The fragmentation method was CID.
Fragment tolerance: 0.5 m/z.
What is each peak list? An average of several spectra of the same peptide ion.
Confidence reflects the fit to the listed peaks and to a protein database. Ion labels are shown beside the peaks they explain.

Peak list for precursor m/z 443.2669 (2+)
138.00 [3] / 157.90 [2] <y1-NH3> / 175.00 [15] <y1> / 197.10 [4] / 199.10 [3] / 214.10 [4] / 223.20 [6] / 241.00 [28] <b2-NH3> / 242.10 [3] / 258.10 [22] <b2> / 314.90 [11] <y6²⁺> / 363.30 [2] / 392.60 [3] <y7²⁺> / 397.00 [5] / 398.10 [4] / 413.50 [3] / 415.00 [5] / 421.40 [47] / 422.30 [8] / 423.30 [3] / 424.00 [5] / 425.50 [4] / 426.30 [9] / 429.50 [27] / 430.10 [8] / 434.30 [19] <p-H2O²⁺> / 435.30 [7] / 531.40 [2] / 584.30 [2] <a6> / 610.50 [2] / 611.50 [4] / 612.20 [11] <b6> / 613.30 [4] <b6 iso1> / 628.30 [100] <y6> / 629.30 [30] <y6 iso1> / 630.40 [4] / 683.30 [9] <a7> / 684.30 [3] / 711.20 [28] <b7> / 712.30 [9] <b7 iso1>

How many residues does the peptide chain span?
8 amino acid residues.

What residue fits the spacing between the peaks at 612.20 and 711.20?
They sit 99.00 apart, and that matches valine (V) (residue mass 99.07).

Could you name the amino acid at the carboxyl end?
Arginine [R].

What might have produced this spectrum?
TRPGSIVR (prob. 99%)

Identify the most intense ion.
The peak at m/z 628.30 belongs to y6, i.e. the last 6 residues (PGSIVR), charge 1+.

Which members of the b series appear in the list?
b2, b6 and b7.